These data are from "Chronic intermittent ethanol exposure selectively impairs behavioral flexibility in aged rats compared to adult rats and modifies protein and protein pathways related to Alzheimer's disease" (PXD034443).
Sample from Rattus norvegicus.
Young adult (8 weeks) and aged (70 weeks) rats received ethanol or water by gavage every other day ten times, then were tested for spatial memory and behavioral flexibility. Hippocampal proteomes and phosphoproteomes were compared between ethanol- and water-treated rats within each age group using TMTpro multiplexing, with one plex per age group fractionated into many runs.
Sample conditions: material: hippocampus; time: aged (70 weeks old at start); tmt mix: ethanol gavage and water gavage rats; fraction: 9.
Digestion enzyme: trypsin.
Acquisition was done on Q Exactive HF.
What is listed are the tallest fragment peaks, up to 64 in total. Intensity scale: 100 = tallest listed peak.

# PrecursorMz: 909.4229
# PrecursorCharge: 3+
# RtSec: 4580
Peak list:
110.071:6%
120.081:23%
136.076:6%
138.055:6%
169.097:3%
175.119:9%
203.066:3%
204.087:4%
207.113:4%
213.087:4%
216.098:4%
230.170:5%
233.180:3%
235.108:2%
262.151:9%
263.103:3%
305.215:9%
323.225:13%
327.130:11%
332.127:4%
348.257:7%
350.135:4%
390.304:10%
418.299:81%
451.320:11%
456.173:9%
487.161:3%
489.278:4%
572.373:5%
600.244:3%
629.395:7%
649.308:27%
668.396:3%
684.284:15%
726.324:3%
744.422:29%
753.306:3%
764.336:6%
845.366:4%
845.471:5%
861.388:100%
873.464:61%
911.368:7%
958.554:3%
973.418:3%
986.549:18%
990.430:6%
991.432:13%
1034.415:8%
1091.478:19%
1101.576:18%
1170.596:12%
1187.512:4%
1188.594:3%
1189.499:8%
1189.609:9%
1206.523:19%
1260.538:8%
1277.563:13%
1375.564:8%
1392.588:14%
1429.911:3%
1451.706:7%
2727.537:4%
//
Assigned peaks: [(175.119, "y1 +R"), (262.151, "y2 +S"), (489.278, "y4 +NI"), (649.308, "y5 +C(cam)"), (764.336, "y6 +D"), (861.388, "y7 +P"), (990.430, "y8 +E"), (1091.478, "y9 +T"), (418.299, "b1 +(tmtpro)-L"), (572.373, "b3 +PG"), (629.395, "b4 +G"), (744.422, "b5 +D"), (873.464, "b6 +E"), (986.549, "b7 +L"), (1101.576, "b8 +D"), (1187.512, "y10-18"), (1170.596, "b9-18"), (390.304, "a1"), (845.471, "a6"), (958.554, "a7"), (203.066, "internal DS"), (207.113, "internal SF-28"), (213.087, "internal PD"), (216.098, "internal NT"), (235.108, "internal SF"), (263.103, "internal FD"), (327.130, "internal PGGD"), (332.127, "internal DSF-18"), (350.135, "internal DSF"), (456.173, "internal PGGDE"), (487.161, "internal PDC(cam)N"), (600.244, "internal PDC(cam)NI"), (120.081, "immonium F"), (305.215, "cleaved tag")]
Candidate sequences:
* (tmtpro)-LPGGDELDSFDANTEPDC(cam)NISR (prob. 99%)
Formula: C107[13C]7H177N29[15N]2O44S | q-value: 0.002 | Source protein: Rho guanine nucleotide exchange factor 28 (Arhgef28, P0C6P5) | Position in protein: 510-531 | Neutral mass: 2725.247 Da | Residues the ladder does not order: P2-G3, S9-N13, N19-I20